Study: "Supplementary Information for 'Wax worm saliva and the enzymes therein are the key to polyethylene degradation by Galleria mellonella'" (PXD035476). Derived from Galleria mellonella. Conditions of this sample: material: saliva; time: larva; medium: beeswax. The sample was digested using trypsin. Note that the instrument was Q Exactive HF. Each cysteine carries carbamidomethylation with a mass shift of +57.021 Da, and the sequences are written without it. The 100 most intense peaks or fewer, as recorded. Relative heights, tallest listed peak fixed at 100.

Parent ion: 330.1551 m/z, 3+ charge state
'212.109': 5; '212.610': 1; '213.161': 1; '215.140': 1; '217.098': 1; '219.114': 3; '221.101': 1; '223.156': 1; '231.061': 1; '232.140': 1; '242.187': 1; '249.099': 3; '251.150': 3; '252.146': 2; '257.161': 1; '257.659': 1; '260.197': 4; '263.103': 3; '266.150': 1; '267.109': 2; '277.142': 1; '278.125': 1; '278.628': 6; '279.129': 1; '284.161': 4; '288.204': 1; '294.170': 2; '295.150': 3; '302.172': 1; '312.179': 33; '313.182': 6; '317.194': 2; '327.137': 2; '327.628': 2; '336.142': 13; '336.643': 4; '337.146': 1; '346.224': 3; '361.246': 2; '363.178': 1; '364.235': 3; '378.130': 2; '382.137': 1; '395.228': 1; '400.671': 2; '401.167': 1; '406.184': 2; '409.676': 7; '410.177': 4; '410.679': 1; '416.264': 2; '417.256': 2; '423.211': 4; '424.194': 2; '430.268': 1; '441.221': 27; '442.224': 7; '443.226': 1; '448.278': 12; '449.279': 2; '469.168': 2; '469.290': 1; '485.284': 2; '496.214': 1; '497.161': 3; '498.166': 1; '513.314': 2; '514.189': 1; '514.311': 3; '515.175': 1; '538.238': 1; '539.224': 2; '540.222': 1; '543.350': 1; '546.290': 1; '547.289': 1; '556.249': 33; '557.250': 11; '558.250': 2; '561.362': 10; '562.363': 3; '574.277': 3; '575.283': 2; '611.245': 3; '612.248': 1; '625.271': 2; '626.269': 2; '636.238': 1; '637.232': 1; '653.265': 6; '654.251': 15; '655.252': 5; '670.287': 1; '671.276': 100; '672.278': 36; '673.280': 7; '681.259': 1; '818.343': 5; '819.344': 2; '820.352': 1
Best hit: VAFN[Deamidated]DEHR
Estimated confidence: high
Mass error: +2.5 ppm
Bonds covered: 5 of 7
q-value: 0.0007
Observed mass: 987.443 Da
Order not fixed by the main ion series: V1-A2, H7-R8
Fragment assignments: 671.276 (y5+); 672.278 (y5+ M+1); 312.179 (y2+); 556.249 (y4+); 441.221 (y3+); 654.251 (y5-NH3+); 336.142 (y5++); 557.250 (y4+ M+1); 673.280 (y5+ M+2); 409.676 (y6++); 442.224 (y3+ M+1); 653.265 (y5-H2O+); 313.182 (y2+ M+1); 278.628 (y4++); 655.252 (y5-NH3+ M+1); 212.109 (y3-H2O++); 818.343 (y6+); 410.177 (y6++ M+1); 336.643 (y5++ M+1); 423.211 (y3-H2O+); 219.114 (int(AF)); 263.103 (int(FN[Deamidated])); 295.150 (y2-NH3+); 249.099 (int(EH-H2O)); 497.161 (int(N[Deamidated]DEH)); 539.224 (y4-NH3+); 819.344 (y6+ M+1); 267.109 (int(EH)); 327.628 (y5-NH3++); 378.130 (int(FN[Deamidated]D)); 424.194 (y3-NH3+); 558.250 (y4+ M+2); 327.137 (y5-H2O++); 294.170 (y2-H2O+); 400.671 (y6-H2O++); 231.061 (int(N[Deamidated]D)); 279.129 (y4++ M+1); 382.137 (int(DEH)); 212.610 (y3-H2O++ M+1); 401.167 (y6-NH3++); 538.238 (y4-H2O+); 410.679 (y6++ M+2); 443.226 (y3+ M+2); 337.146 (y5++ M+2); 498.166 (int(N[Deamidated]DEH) M+1); 820.352 (y6+ M+2)